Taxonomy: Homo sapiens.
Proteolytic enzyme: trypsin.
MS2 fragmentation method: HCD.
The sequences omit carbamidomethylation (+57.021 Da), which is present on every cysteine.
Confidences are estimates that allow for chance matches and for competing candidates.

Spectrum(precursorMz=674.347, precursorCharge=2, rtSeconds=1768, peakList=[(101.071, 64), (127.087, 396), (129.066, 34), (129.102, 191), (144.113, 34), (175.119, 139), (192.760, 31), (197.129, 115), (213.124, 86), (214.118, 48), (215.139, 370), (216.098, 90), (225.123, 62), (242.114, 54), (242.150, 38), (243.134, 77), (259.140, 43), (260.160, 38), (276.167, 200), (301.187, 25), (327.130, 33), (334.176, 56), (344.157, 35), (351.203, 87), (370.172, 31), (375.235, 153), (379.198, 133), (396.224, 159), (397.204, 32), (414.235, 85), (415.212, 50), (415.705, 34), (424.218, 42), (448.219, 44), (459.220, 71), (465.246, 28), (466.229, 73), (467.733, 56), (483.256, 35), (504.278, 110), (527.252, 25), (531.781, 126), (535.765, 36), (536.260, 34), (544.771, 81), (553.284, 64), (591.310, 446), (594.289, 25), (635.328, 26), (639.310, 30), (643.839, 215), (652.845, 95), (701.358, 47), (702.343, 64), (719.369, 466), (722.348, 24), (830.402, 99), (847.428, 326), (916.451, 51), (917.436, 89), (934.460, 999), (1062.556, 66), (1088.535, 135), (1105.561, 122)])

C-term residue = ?
Arginine (R)

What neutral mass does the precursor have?
A neutral mass of 1346.679 Da follows from (m/z − 1.00728) × 2.

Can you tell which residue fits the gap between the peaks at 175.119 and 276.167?
Measured gap 101.048 versus residue mass 101.048: a match to threonine (T).

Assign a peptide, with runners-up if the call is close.
EIK[+43.0058]SQQSEVTR
Confidence in the match: 95%

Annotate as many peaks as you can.
m/z 101.071: imm Q
m/z 175.119: y(1)
m/z 215.139: a(2)
m/z 216.098: internal SQ
m/z 225.123: b(2)-H2O
m/z 243.134: b(2)
m/z 259.140: y(2)-NH3
m/z 276.167: y(2)
m/z 344.157: internal SQQ
m/z 375.235: y(3)
m/z 379.198: b(6)++
m/z 396.224: b(3)-H2O
m/z 397.204: b(3)-NH3
m/z 414.235: b(3)
m/z 415.212: y(7)-H2O++
m/z 415.705: y(7)-NH3++
m/z 424.218: y(7)++
m/z 459.220: y(8)-NH3++
m/z 467.733: y(8)++
m/z 483.256: b(4)-H2O
m/z 504.278: y(4)
m/z 544.771: y(9)-NH3++
m/z 553.284: y(9)++
m/z 591.310: y(5)
m/z 701.358: y(6)-H2O
m/z 702.343: y(6)-NH3
m/z 719.369: y(6)
m/z 830.402: y(7)-NH3
m/z 847.428: y(7)
m/z 916.451: y(8)-H2O
m/z 917.436: y(8)-NH3
m/z 934.460: y(8)
m/z 1088.535: y(9)-NH3
m/z 1105.561: y(9)

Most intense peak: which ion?
Peak m/z 934.460 -> y(8): the last 8 residues (SQQSEVTR), charge 1+.

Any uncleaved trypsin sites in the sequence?
No.

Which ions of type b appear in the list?
b2, b3 and b6.

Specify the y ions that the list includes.
y1, y2, y3, y4, y5, y6, y7, y8 and y9.